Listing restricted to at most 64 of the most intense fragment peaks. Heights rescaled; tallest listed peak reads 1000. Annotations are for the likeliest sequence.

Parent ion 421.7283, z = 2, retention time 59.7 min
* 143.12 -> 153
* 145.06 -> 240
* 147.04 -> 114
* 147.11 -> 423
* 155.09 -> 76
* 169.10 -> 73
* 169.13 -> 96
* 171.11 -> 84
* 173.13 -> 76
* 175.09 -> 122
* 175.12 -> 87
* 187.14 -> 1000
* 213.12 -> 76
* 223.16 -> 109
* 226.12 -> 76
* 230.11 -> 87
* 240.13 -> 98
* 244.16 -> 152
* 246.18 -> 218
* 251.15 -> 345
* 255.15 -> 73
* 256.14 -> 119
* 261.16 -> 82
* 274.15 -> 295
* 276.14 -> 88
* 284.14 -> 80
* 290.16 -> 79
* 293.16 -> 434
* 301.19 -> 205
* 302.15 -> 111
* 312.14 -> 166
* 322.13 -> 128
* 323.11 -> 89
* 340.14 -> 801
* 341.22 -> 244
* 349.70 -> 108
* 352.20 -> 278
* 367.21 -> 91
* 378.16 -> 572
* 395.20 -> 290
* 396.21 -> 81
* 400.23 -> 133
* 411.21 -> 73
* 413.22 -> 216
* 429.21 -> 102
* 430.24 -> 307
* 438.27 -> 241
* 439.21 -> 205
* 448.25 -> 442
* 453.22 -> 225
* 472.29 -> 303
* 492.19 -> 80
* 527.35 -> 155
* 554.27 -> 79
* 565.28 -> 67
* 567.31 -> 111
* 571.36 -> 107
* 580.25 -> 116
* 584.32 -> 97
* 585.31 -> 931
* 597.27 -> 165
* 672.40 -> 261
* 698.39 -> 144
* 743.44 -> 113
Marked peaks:
ion	m/z
y1	147.11
y2	246.18
y4	448.25
y5	585.31
y5^2+	293.16
b4	395.20
b6	597.27
y4-18	430.24
b2-18	169.10
b3-18	240.13
a4	367.21
p-17^2+	413.22
internal VCV	302.15
internal HVC	340.14
internal HVCV	439.21
Peptide call: SVAHVCVK (confidence 75%)

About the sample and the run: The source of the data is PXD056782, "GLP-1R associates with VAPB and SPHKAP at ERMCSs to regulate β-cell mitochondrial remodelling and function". The biological source of the sample is Rattus norvegicus. Sample details: material: beta cell line (insulinoma cells); extract: anti-FLAG co-immunoprecipitate, on-bead tryptic digest. Protein digestion was performed with trypsin. Measured on Q Exactive (HCD).